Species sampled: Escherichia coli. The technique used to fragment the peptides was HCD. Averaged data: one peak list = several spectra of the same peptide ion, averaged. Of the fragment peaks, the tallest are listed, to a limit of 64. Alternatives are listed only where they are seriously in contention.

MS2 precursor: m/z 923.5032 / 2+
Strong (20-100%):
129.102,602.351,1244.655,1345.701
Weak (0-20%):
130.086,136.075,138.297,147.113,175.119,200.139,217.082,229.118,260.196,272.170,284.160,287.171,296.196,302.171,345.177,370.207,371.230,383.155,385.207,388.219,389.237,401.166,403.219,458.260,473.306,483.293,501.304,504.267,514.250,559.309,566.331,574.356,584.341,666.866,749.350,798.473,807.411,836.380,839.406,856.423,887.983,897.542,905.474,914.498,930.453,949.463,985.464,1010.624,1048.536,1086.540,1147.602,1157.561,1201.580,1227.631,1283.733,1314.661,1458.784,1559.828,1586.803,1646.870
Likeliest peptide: AKSTLTPVVISNMDEIK [confident]
PTMs: none | Elemental formula: C80H140N20O27S | Calculated mass: 1844.9918 Da | Intensity explained: 73% | Bond coverage: 15 of 16 | Order taken from the database: N12-M13
Explained peaks: 129.102: y1-H2O; 130.086: y1-NH3; 147.113: y1; 200.139: b2; 260.196: y2; 284.160: internal STL-H2O; 287.171: b3; 296.196: internal PVV; 302.171: internal STL; 370.207: b4-H2O; 371.230: y3-H2O; 388.219: b4; 389.237: y3; 403.219: internal STLT; 473.306: a5; 483.293: b5-H2O; 501.304: b5; 504.267: y4; 574.356: a6; 584.341: b6-H2O; 602.351: b6; 749.350: y6; 798.473: b8; 836.380: y7; 887.983: y16++; 897.542: b9; 914.498: parent-H2O++; 949.463: y8; 1010.624: b10; 1048.536: y9; 1147.602: y10; 1227.631: y11-NH3; 1244.655: y11; 1345.701: y12; 1458.784: y13; 1559.828: y14; 1586.803: b15; 1646.870: y15